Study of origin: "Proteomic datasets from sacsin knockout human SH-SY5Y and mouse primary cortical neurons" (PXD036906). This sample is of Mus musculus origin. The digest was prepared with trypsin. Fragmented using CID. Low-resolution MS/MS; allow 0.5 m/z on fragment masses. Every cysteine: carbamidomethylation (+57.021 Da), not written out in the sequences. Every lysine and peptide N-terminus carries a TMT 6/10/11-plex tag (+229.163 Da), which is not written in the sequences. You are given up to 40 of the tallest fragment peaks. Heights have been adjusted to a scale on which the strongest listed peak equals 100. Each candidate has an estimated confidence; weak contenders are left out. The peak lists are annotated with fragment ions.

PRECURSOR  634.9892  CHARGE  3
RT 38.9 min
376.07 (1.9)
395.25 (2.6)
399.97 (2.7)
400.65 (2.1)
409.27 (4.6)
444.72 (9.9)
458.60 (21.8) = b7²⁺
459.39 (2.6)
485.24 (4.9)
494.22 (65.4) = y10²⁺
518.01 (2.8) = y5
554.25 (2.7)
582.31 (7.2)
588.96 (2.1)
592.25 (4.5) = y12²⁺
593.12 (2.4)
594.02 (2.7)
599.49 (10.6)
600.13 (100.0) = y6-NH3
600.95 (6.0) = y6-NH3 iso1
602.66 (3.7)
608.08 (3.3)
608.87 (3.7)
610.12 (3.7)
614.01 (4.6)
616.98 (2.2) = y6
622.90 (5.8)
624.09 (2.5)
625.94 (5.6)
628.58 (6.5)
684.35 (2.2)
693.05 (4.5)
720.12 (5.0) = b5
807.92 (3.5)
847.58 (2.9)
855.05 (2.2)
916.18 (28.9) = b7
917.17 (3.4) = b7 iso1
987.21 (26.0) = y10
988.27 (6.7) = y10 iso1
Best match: VGSCSPVPGDTVQTGGR (90%)
Elemental formula: C75[13C]4H132N23[15N]O28S | Monoisotopic mass: 1901.9468 Da | Error: -0.5 ppm | Backbone bonds with an ion: 4 of 16 | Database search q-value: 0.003 | Source protein: Serine/threonine-protein kinase ULK2 (Ulk2, Q9QY01) | Location: 449-465 | Precursor neutral mass: 1901.946 Da